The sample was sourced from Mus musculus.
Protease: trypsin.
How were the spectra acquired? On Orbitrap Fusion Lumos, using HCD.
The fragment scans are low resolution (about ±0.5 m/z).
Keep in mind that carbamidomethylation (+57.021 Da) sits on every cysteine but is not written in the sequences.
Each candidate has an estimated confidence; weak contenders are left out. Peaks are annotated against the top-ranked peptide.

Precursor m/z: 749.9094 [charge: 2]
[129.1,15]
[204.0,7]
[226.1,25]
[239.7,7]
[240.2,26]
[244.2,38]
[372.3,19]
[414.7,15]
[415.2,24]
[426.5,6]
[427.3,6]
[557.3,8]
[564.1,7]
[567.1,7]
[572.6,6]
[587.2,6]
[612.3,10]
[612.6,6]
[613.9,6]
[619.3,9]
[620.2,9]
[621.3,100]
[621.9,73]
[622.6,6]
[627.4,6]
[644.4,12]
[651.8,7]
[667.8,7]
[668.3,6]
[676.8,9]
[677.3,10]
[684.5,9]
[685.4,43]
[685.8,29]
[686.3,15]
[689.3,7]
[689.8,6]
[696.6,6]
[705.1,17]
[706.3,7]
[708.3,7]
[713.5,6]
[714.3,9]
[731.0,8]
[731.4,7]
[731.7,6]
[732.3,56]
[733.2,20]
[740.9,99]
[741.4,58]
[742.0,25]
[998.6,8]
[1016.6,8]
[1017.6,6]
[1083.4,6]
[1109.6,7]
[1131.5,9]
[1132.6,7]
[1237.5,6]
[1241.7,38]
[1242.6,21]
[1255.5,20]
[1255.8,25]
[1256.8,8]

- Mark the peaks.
    244.2 y2 +PK
  372.3 y3 +K
  1016.6 y8
  1241.7 y10 +PK
  621.3 y10^2
  685.4 y11^2 +K
  612.3 b5
  1255.8 b10
  129.1 y1-18
  226.1 y2-18
  240.2 b2-18
  1109.6 b9-18
  1237.5 b10-18
  713.5 a6
  740.9 precursor-18^2
  1017.6 y8+i
  1242.6 y10+i
  1256.8 b10+i

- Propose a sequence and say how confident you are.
  EKPKEEEKEKPK - 0.99

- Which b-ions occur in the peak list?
  b5 and b10.

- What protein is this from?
  Serrate RNA effector molecule homolog (Srrt, Q99MR6), residues 393 to 404.

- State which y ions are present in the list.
  y2, y3, y8, y10 and y11.